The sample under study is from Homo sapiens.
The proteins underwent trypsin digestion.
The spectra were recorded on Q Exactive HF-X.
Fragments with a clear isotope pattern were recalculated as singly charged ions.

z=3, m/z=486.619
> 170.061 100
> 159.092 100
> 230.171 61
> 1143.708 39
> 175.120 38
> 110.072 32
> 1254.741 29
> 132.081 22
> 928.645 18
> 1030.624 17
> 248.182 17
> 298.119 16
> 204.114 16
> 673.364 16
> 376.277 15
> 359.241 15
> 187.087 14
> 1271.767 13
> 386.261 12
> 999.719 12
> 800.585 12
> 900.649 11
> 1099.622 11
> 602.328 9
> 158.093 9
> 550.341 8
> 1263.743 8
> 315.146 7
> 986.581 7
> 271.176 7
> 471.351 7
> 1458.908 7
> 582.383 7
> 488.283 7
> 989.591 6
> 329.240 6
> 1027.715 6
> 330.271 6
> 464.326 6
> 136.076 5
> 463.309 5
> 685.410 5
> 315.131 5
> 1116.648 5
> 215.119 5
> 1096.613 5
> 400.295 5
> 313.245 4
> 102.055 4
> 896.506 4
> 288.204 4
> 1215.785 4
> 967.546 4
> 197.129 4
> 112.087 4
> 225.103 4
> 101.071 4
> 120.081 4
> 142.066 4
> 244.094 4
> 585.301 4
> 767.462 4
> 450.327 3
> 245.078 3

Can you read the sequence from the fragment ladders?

The precursor, m/z 486.619 with charge state 3+, has neutral mass 1456.835 Da.

y ions in order from the C-terminus, measured from water plus a proton (19.018):
y1 175.120: +156.102 = R
y2 288.204: +113.084 = L/I
y3 359.241: +71.037 = A
y4 488.283: +129.042 = E
y5 602.328: +114.045 = N
y6 673.364: +71.036 = A
y7 1030.624: +357.260 = K(+229.16)
y8 1143.708: +113.084 = L/I
y9 1271.767: +128.059 = Q
Last y -> MH+ (whole peptide): 186.08 = W

The b series is read from the N-terminus and starts from a proton (1.007):
b2 315.146: +314.139 = a mass that would fit Q + W
b 1099.622: +784.476 = an unassigned stretch
How far from the last b ion to MH+ minus water? 340.21 = an unassigned stretch

The spectrum matches WQLK(+229.16)ANEALR, whose calculated mass is 1456.835 Da. The steps do not tell L from I, so the letters chosen there are not shown by the ladders.

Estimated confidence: very high
Peaks accounted for:
m/z 101.07: imm Q
m/z 102.06: imm E
m/z 112.09: imm R-NH3
m/z 158.09: y1-NH3
m/z 159.09: imm W
m/z 175.12: y1
m/z 230.17: whole tag
m/z 244.09: int. NE
m/z 271.18: y2-NH3
m/z 288.20: y2
m/z 298.12: b2-NH3
m/z 315.13: int. ANE
m/z 315.15: b2
m/z 359.24: y3
m/z 471.35: int. LK(+229.16)
m/z 488.28: y4
m/z 585.30: y5-NH3
m/z 602.33: y5
m/z 673.36: y6
m/z 1030.62: y7
m/z 1099.62: b7
m/z 1143.71: y8
m/z 1254.74: y9-NH3
m/z 1271.77: y9